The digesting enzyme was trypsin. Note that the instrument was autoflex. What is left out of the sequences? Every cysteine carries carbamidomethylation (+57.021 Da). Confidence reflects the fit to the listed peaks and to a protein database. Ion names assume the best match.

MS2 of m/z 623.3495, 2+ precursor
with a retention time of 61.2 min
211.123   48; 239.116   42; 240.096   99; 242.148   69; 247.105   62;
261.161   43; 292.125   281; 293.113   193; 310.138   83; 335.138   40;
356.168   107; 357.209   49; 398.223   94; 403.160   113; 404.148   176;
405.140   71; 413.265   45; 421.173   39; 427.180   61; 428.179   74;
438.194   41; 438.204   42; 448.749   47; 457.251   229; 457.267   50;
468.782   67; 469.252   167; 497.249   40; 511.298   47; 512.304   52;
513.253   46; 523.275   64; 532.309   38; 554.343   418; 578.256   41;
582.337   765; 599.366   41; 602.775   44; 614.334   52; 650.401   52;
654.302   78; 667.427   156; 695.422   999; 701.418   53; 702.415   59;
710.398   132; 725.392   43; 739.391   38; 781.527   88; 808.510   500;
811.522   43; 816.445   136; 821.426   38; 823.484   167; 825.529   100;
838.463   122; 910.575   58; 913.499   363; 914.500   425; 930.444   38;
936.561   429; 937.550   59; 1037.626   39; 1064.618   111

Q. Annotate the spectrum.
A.
* 310.138 = y(2)
* 438.194 = y(3)
* 582.337 = b(5)
* 695.422 = b(6)
* 808.510 = b(7)
* 936.561 = b(8)
* 468.782 = b(8)^2
* 1064.618 = b(9)
* 292.125 = y(2)-18
* 293.113 = y(2)-17
* 421.173 = y(3)-17
* 554.343 = a(5)
* 667.427 = a(6)
* 356.168 = int. AHF
* 469.252 = int. IAHF
* 511.298 = int. HFLI

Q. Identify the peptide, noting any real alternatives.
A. IIAHFLIQQY
Certainty: 99%
Next best: nothing close

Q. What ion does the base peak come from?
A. The ion at m/z 695.422 is b(6), corresponding to the first 6 residues (IIAHFL), charge 1+.

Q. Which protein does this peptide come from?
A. ATP-dependent DNA helicase Q1 (RECQL, P46063), residues 545 to 554.

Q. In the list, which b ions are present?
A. b5, b6, b7, b8 and b9.